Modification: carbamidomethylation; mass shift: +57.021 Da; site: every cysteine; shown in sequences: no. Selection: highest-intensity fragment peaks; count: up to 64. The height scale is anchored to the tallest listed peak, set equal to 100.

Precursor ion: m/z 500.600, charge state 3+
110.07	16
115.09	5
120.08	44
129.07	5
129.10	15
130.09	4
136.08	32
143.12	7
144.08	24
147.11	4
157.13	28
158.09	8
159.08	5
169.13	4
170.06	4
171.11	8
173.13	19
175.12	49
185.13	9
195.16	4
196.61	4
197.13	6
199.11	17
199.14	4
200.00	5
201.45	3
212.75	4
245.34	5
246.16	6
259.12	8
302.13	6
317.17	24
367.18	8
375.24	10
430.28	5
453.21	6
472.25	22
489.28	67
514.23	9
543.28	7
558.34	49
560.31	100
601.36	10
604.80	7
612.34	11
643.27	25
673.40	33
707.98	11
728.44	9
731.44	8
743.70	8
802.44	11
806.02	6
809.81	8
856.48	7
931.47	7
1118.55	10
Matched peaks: a2 = 157.13; y1-NH3 = 158.09; int. PT-CO = 171.11; y1 = 175.12; b2 = 185.13; int. PT = 199.11; y3 = 375.24; y4-NH3 = 472.25; y4 = 489.28; int. PTWE = 514.23; y5-NH3 = 543.28; y5 = 560.31; int. PTWEE = 643.27; y6 = 673.40; y7 = 802.44; y8 = 931.47
Interpretation: LAPTWEELANSLR
ID confidence: high, 99%
Share of listed intensity explained: 49%
Cleavages seen: 8 of 12
Source protein: Thioredoxin domain-containing protein 5 homolog (LOC408557, A0A7M7R6I1)
Species: Apis mellifera

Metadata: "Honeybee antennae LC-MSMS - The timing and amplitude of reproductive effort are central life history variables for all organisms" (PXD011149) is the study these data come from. Material from Apis mellifera was analysed. Proteolysis: trypsin. Spectra were acquired on Q Exactive.